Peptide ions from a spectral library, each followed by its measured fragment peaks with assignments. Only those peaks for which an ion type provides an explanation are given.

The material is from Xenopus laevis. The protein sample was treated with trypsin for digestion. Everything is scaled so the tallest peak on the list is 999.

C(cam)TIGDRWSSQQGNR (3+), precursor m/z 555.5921
1290.605 999 y11
1403.685 768 y12
1504.747 464 y13
234.093 430 a2
101.072 329 Q immonium
702.369 316 y12(2+)
1118.569 277 y9
133.041 240 a1
346.186 228 y3
244.077 222 b2-H2O
474.244 219 y4
776.351 213 y7
84.046 182 Q-NH3 immonium
1273.590 180 y11-NH3
329.159 172 y3-NH3
689.343 153 y6
175.118 153 y1
Match confidence: firm, 99%

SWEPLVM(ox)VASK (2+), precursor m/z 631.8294
246.124 999 a2
274.121 628 b2
860.500 457 y8
211.144 197 PL internal
183.151 152 PL-CO internal
310.212 150 PLV internal
487.292 143 y5-CH4SO
305.183 141 y3
234.145 135 y2
551.290 128 y5
247.115 123 VM(ox) internal
457.259 108 PLVM(ox) internal
650.366 105 y6
586.363 101 y6-CH4SO
404.260 99 y4
556.320 75 PLVM(ox)V internal
763.446 69 y7
403.162 69 b3
86.096 65 L/I immonium
925.539 62 y9-CH4SO
318.153 57 M(ox)VA internal
989.542 56 y9
Match confidence: firm, 99%

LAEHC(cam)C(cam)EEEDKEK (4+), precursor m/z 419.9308
1676.717 999 p
1563.634 666 y12
1474.592 180 y11-H2O
1492.587 174 y11
86.098 153 L/I immonium
1363.549 71 y10
648.325 55 y5
1226.498 52 y9
1545.638 50 y12-H2O
519.281 50 y4
185.130 43 b2
157.133 36 a2
102.056 32 E immonium
630.318 32 y5-H2O
260.144 31 y4(2+)
777.361 30 y6
521.853 28 y12(3+)
258.146 25 y2-H2O
201.087 24 AE internal
129.103 24 y1-H2O
267.112 23 EH internal
759.353 23 y6-H2O
338.150 23 AEH internal
1066.463 22 y8
404.250 20 y3
276.156 19 y2
173.093 19 AE-CO internal
147.113 17 y1
84.082 16 K-NH3 immonium
249.101 16 EH-H2O internal
1346.519 15 y10-NH3
Match confidence: firm, 99%

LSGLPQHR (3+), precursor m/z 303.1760
907.520 999 p
537.293 337 y4
794.435 315 y7
86.098 163 L/I immonium
354.206 108 y6(2+)
397.701 50 y7(2+)
312.178 44 y2
776.426 33 y7-H2O
173.128 33 a2
440.224 33 y3
258.143 26 b3
201.123 23 b2
297.175 23 p-H2O(3+)
175.116 23 y1
650.388 22 y5
Match confidence: firm, 99%

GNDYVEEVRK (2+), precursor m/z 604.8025
287.097 999 b3
759.431 774 y6
922.519 541 y7
660.368 497 y5
172.072 370 b2
270.071 368 b3-NH3
402.284 339 y3
1037.507 336 y8
642.366 281 y5-H2O
531.336 281 y4
136.075 224 Y immonium
Match confidence: firm, 99%

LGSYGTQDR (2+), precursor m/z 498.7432
576.265 999 y5
883.380 541 y8
739.322 430 y6
826.393 409 y7
86.098 259 L/I immonium
519.265 216 y4
171.110 214 b2
808.359 199 y7-H2O
175.124 197 y1
240.136 128 b3-H2O
258.146 128 b3
558.264 128 y5-H2O
401.189 113 y3-NH3
433.192 107 y8-H2O(2+)
866.345 107 y8-NH3
865.369 92 y8-H2O
Match confidence: firm, 99%